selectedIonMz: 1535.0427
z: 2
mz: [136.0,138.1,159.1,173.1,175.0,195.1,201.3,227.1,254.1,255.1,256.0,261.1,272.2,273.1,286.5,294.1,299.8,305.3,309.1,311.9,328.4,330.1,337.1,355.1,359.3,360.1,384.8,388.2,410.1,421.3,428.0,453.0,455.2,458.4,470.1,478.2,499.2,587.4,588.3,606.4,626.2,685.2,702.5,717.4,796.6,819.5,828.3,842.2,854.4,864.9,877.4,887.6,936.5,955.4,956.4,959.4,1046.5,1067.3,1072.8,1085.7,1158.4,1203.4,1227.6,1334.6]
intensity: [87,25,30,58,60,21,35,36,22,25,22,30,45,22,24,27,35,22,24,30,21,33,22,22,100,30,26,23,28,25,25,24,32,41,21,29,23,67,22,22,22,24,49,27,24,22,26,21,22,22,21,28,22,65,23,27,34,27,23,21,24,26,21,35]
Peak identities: -
Interpretation: no peptide assigned

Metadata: Material from Mus musculus was analysed. Acquisition was done on Orbitrap Fusion Lumos. Fragment m/z values are accurate only to about 0.5.